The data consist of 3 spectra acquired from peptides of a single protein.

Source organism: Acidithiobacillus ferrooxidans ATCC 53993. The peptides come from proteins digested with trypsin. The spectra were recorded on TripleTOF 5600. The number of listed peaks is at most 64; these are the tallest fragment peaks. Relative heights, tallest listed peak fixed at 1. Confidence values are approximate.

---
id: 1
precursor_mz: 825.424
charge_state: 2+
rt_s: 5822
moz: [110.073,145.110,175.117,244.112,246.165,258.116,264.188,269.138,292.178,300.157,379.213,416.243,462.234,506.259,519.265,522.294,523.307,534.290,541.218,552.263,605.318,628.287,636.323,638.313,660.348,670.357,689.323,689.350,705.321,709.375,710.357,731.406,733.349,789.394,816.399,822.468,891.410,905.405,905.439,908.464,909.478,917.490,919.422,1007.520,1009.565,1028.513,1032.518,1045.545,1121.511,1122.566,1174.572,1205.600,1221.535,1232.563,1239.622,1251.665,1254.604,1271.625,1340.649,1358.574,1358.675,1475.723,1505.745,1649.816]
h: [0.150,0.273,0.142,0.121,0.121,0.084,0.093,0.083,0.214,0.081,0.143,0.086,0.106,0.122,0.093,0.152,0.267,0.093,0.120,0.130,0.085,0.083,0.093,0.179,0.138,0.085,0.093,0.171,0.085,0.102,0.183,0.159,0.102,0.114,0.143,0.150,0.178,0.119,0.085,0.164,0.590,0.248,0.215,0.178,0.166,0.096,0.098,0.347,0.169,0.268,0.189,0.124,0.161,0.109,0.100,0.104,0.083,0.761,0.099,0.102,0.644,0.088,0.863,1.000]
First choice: (itraq4)-FSPEQGELVTGWR
Confidence: very strong
Peaks accounted for: 145.110: tag ion, 175.117: y1, 264.188: a1, 292.178: b1, 379.213: b2, 519.265: y4, 636.323: y11++, 731.406: y6, 733.349: b5, 917.490: y8, 919.422: b7, 1028.513: y9-NH3, 1032.518: b8, 1045.545: y9, 1174.572: y10, 1254.604: y11-NH3, 1271.625: y11, 1340.649: y12-H2O, 1358.675: y12, 1475.723: b12

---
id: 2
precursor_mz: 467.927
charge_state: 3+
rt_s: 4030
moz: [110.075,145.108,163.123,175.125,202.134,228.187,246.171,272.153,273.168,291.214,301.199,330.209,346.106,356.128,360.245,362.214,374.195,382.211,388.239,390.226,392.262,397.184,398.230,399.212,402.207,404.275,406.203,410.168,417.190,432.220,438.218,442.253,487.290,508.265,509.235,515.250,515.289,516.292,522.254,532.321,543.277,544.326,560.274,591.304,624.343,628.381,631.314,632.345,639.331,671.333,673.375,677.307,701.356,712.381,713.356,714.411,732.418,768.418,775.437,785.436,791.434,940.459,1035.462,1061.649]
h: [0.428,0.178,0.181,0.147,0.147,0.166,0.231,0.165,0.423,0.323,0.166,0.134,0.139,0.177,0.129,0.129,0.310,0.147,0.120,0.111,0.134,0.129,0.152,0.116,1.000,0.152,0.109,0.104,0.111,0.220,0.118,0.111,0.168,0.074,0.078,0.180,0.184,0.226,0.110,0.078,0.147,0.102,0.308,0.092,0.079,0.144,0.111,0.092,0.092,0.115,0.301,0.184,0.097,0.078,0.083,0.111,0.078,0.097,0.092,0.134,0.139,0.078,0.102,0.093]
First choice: (itraq4)-GAEILTIQQER
Confidence: very strong
Peaks accounted for: 145.108: tag ion, 202.134: b1, 273.168: b2, 402.207: b3, 432.220: y3, 515.289: b4, 560.274: y4, 628.381: b5, 673.375: y5

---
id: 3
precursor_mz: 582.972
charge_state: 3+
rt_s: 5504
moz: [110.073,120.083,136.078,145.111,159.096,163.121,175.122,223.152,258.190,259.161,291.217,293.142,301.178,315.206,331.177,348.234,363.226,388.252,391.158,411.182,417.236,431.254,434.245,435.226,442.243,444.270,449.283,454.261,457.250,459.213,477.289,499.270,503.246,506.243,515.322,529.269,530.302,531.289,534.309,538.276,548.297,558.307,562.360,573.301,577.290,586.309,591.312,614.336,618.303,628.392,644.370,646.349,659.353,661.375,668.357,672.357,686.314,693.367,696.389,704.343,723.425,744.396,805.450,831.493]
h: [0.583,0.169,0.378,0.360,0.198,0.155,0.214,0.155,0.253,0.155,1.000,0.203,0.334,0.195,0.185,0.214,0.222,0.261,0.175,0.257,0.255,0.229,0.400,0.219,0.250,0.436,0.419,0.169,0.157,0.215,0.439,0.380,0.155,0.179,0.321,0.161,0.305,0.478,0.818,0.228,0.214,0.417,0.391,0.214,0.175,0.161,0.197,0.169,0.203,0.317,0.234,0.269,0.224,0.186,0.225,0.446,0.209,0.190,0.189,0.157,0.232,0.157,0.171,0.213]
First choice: (itraq4)-LWNNPNGSSVGWK(itraq4)
Confidence: very strong
Peaks accounted for: 258.190: b1, 291.217: y1, 444.270: b2, 477.289: y2, 529.269: y9-H2O++, 534.309: y3, 538.276: y9++, 558.307: b3, 577.290: precursor-NH3+++, 586.309: y10-H2O++, 672.357: b4

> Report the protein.
Outer membrane protein assembly factor BamC (DN052_08340, A0A2W1K378).

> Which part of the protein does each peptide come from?
FSPEQGELVTGWR (141-153), GAEILTIQQER (185-195), LWNNPNGSSVGWK (196-208).

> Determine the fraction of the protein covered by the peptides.
Sequence coverage is 10% (37 of 377 residues).